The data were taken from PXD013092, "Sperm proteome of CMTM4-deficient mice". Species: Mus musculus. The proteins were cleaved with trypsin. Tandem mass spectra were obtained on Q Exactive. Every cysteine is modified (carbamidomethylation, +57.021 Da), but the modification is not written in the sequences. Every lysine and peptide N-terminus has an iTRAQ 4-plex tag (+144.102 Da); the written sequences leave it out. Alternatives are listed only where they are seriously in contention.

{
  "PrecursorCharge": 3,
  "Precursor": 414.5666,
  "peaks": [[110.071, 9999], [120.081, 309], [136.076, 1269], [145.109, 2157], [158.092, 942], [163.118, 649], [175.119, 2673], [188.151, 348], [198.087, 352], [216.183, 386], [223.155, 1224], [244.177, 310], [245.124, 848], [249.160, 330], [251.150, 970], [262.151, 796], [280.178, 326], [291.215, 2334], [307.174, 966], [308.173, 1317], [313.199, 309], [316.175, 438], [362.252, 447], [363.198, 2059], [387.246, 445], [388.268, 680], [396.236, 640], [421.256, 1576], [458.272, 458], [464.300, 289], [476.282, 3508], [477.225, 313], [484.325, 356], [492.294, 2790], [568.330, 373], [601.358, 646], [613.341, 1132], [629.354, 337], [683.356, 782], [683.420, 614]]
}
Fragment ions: 110.071 = imm H; 136.076 = imm Y; 145.109 = tag ion; 158.092 = y1-NH3; 175.119 = y1; 223.155 = internal-HL-CO; 245.124 = y2-NH3; 251.150 = internal-HL; 262.151 = y2; 280.178 = a1; 307.174 = y5 2+; 308.173 = b1; 363.198 = y3; 421.256 = b2; 458.272 = y4-H2O; 464.300 = a3; 476.282 = y4; 492.294 = b3; 601.358 = a4; 613.341 = y5; 629.354 = b4
Best match: YLAHHLTSR
Estimated confidence: confident
PTMs: only the fixed ones
Monoisotopic mass: 1240.6798 Da
Mass error: -1.5 ppm
Intensity explained: 78%
Bond coverage: 8 of 8
Neutral mass: 1240.678 Da
Order not shown by the fragments: none